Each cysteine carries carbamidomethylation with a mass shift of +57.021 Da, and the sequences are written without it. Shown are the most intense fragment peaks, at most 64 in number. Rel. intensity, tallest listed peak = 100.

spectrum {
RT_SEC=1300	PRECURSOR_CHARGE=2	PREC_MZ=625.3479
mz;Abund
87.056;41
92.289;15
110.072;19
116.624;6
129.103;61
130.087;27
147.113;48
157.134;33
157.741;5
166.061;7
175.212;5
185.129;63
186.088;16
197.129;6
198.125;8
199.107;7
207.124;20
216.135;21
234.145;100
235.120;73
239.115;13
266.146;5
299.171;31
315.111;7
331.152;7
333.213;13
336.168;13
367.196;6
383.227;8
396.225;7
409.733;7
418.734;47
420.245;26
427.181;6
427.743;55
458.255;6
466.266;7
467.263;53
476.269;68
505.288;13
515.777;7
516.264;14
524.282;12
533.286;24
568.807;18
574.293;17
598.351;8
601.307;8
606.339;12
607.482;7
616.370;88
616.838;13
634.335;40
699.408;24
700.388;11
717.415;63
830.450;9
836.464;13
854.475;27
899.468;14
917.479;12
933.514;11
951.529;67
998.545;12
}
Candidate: LANPHTPVSVSK (99%)
Modified residues: none
Calculated monoisotopic mass: 1248.6826 Da
Error: -1.1 ppm
Bond coverage: 10 of 11
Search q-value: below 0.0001
Protein: Mitochondrial genome maintenance protein MGM101 (FUG_LOCUS839, A0A4U9F0P9)
Neutral mass: 1248.681 Da
Order not fixed by the main ion series: P7-V8
Explained peaks: y2 = 234.15; y6 = 616.37; int. PH = 235.12; y9 2+ = 476.27; y9 = 951.53; b2 = 185.13; y7 = 717.42; y1-H2O = 129.10; y8 2+ = 427.74; y9-H2O 2+ = 467.26; y1 = 147.11; y8-H2O 2+ = 418.73; immonium N = 87.06; b6 = 634.34; a2 = 157.13; b3 = 299.17; y1-NH3 = 130.09; y8 = 854.48; y4 = 420.25; y7-H2O = 699.41; b5 = 533.29; y2-H2O = 216.14; int. PH-CO = 207.12; immonium H = 110.07; y11 2+ = 568.81; int. AN = 186.09; b9-H2O = 899.47; b5-NH3 = 516.26; precursor-NH3 2+ = 616.84; int. HT = 239.12; y8-H2O = 836.46; int. PHT = 336.17; y3 = 333.21; a5 = 505.29; y10-H2O 2+ = 524.28; b10-H2O = 998.55; a6 = 606.34; b9 = 917.48; y9-H2O = 933.51; y7-NH3 = 700.39; b8 = 830.45; int. PVSV = 383.23; y6-H2O = 598.35; b4 = 396.23; int. TP = 199.11; int. PV = 197.13

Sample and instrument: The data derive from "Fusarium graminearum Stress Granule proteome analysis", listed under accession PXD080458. The sample was taken from Fusarium graminearum. Cleavage enzyme: trypsin. These spectra were measured on Q Exactive.